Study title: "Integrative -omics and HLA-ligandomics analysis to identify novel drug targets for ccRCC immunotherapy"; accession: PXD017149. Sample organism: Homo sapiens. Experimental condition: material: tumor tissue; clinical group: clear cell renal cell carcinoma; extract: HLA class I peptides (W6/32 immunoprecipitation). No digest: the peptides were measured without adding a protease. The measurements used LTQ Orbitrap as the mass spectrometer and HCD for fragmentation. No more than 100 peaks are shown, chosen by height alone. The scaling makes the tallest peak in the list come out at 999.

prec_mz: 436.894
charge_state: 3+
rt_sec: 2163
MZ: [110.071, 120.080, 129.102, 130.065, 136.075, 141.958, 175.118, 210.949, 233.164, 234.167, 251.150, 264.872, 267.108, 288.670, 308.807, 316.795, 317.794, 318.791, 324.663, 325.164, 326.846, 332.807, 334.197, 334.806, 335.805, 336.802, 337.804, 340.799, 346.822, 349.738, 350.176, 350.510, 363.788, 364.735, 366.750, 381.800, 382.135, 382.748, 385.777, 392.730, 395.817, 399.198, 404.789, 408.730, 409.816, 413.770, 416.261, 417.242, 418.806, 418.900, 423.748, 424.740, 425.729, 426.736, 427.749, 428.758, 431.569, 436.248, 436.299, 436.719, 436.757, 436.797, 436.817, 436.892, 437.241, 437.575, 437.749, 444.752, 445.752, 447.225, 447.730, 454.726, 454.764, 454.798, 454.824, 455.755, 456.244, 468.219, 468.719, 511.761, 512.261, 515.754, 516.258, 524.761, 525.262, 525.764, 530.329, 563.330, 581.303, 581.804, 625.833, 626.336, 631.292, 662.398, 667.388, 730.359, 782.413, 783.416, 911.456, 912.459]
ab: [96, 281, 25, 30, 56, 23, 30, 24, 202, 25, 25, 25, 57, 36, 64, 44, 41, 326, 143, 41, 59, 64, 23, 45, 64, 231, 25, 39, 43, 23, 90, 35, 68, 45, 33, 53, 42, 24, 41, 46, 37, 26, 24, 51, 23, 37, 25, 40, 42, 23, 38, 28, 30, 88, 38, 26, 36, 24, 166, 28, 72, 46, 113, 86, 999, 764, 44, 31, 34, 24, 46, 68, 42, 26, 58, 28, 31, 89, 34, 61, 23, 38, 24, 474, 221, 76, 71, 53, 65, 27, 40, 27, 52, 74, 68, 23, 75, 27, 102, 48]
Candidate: FIHEDHLREL
Confidence: 99%
Modified residues: none
Backbone bonds with an ion: 7 of 9
Protein: Myosin regulatory light polypeptide 9 (MYL9, P24844)
Location: 117-126
Residues the ladder does not order: R8-L10
Labelled peaks: F immonium 120.08; a2 233.16; y7 911.46; H immonium 110.07; y8+++ 350.18; precursor+++ 436.89; y6 782.41; y4 530.33; y5 667.39; y9++ 581.30; y7 isotope 912.46; HED internal 382.14; y3 417.24; y8-H2O++ 515.75; y8+++ isotope 350.51; y9++ isotope 581.80; y6 isotope 783.42; a2 isotope 234.17; y7-H2O++ 447.23; y8-H2O++ isotope 516.26; y5++ 334.20